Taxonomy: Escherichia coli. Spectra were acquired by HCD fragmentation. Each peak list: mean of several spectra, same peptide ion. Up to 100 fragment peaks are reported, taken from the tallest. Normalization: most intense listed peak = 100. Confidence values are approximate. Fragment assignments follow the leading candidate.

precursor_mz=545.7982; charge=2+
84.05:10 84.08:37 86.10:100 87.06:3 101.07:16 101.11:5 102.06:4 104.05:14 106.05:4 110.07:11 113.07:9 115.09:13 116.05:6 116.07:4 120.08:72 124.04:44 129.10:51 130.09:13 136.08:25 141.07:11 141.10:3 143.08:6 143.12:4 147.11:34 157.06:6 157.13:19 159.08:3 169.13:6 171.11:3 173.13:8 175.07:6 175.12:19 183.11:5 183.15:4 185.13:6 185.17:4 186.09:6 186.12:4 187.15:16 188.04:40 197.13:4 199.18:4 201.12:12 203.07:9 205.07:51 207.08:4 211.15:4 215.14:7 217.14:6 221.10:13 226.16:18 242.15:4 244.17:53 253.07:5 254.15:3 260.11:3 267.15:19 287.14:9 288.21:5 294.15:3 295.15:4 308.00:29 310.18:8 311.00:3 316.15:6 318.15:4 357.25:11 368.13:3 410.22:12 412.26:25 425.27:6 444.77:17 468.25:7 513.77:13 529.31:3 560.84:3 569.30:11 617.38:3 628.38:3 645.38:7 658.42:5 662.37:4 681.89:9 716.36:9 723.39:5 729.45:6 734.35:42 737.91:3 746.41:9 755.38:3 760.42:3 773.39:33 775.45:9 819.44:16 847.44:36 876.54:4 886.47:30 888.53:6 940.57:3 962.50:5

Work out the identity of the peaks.
147.11: y1, 244.17: y2, 357.25: y3, 628.38: y5, 775.45: y6, 888.53: y7, 444.77: y7²⁺, 203.07: b2, 316.15: b3, 734.35: b6, 847.44: b7, 129.10: y1-H2O, 130.09: y1-NH3, 226.16: y2-H2O, 175.07: a2, 819.44: a7, 84.08: Imm-K-NH3, 86.10: Imm-L/I, 101.11: Imm-K, 120.08: Imm-F

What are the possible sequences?
SDLFRDLPK
Estimated probability: 99%
Other possibilities: none in contention

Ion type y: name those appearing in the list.
y1, y2, y3, y5, y6 and y7.

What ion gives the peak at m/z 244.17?
The ion y2 gives the peak at m/z 244.17; it corresponds to the last 2 residues (PK), charge 1+.

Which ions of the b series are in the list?
b2, b3, b6 and b7.